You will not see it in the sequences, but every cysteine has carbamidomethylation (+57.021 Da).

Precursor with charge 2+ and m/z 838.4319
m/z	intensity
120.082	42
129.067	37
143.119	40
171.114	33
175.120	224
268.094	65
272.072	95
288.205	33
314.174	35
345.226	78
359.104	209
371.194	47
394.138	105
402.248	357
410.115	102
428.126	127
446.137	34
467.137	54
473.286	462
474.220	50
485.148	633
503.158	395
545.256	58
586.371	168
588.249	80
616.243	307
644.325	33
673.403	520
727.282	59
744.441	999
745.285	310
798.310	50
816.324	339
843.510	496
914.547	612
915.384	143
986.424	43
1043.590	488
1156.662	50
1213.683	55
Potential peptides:
1) QCSSGLQ[+0.9840]AVASIAGGIR - 99%
Molecular formula: C68H118N22O25S
Mass error: +7.9 ppm
Matched intensity: 79%
Backbone bonds with an ion: 11 of 16
From protein: 3-ketoacyl-CoA thiolase, peroxisomal (ACAA1, P09110)
Neutral mass: 1674.849 Da
Residues the ladder does not order: Q1-L6
Assignments: 129.067 AG internal; 143.119 GL-CO internal; 171.114 GL internal; 175.120 y1; 272.072 b2-NH3; 288.205 y2; 314.174 LQ[+0.9840]A internal; 345.226 y3; 359.104 b3-NH3; 371.194 GLQ[+0.9840]A internal; 402.248 y4; 446.137 b4-NH3; 473.286 y5; 503.158 b5-NH3; 586.371 y6; 616.243 b6-NH3; 673.403 y7; 744.441 y8; 745.285 b7-NH3; 816.324 b8-NH3; 843.510 y9; 914.547 y10; 986.424 b10-NH3; 1043.590 y11

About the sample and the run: Organism(s): Homo sapiens. Conditions of this sample: method: Q Exactive, LC-MS/MS. Proteolysis: trypsin. These are HCD spectra.